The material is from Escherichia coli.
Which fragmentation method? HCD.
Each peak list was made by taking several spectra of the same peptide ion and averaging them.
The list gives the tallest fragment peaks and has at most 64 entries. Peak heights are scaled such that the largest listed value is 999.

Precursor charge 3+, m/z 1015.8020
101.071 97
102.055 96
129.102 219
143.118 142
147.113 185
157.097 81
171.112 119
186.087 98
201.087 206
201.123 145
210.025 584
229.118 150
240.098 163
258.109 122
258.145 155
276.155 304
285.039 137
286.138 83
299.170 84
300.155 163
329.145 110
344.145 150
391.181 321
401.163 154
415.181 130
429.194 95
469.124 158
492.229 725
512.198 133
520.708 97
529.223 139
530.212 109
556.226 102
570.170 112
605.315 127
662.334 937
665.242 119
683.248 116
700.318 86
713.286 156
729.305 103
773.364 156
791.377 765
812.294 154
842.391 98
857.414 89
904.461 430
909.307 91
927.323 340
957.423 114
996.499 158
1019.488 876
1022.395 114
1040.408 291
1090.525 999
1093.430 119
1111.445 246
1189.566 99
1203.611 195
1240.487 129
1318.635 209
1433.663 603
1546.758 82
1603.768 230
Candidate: [+226.0776]-GVC[+57.0215]TLEDLAEQGIDDLADIEGLTDEK
Match probability: 99%
Modified residues: biotinylation on the N-terminus and carbamidomethylation on C3
Formula: C127H205N31O51S2
Bonds covered: 15 of 25
Source protein: Transcription termination/antitermination protein NusA (nusA, P0AFF6)
Protein's organism: Escherichia coli
Residues whose order the peaks leave open: G1-Q11
Assigned peaks: 101.071 = immonium Q, 102.055 = immonium E, 129.102 = y1-H2O, 143.118 = int GI-CO, 147.113 = y1, 171.112 = int GI, 186.087 = int QG, 201.087 = int AE, 201.123 = int DL-CO, 229.118 = int DL, 240.098 = int EQ-H2O, 258.109 = int EQ, 258.145 = y2-H2O, 276.155 = y2, 286.138 = int GID, 299.170 = int QGI, 300.155 = int DLA, 329.145 = int AEQ, 344.145 = int IDD, 391.181 = y3, 401.163 = int GIDD, 415.181 = int DDLA, 429.194 = int EDLA, 492.229 = y4, 605.315 = y5, 662.334 = y6, 773.364 = y7-H2O, 791.377 = y7, 857.414 = y16-H2O++, 904.461 = y8, 1019.488 = y9, 1090.525 = y10, 1203.611 = y11, 1318.635 = y12, 1433.663 = y13, 1546.758 = y14, 1603.768 = y15